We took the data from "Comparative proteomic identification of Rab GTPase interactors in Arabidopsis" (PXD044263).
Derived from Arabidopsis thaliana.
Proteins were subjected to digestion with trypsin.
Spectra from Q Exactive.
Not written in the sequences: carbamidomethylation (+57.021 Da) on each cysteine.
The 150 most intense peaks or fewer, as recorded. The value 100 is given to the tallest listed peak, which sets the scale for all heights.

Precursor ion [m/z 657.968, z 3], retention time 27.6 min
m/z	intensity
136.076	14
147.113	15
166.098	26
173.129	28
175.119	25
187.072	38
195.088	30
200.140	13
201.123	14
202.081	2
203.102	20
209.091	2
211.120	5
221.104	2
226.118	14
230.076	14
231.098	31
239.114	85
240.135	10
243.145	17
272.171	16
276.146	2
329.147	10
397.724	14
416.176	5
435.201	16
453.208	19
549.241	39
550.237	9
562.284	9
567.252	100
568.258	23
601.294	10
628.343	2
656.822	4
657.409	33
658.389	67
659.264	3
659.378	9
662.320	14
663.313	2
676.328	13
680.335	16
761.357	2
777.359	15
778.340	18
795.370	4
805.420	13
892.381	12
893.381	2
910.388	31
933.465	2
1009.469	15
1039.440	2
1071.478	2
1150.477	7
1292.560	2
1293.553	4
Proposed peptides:
1. HTVDNLDDEEKNKQTEG, probability 99%
Mods: none; Monoisotopic mass: 1970.8817 Da; Backbone bonds with an ion: 9 of 16; Measured neutral mass: 1970.882 Da; Residues whose order the peaks leave open: H1-T2, V3-D4, E10-K11, K13-G17
Fragment matches: 173.129 (TV-CO internal); 187.072 (y(2)-H2O); 201.123 (TV internal); 202.081 (DN-CO internal); 203.102 (TE-CO internal); 211.120 (a(2)); 221.104 (b(2)-H2O); 230.076 (DN internal); 231.098 (TE internal); 239.114 (b(2)); 243.145 (KN internal); 329.147 (VDN internal); 416.176 (y(4)-H2O); 435.201 (b(4)-H2O); 453.208 (b(4)); 549.241 (b(5)-H2O); 562.284 (y(5)); 567.252 (b(5)); 568.258 (b(5)+i); 662.320 (b(6)-H2O); 663.313 (b(6)-NH3); 676.328 (y(6)); 680.335 (b(6)); 777.359 (b(7)-H2O); 778.340 (b(7)-NH3); 795.370 (b(7)); 892.381 (b(8)-H2O); 893.381 (b(8)-H2O+i); 910.388 (b(8)); 933.465 (y(8)); 1039.440 (b(9)); 1150.477 (b(10)-H2O); 1292.560 (y(11))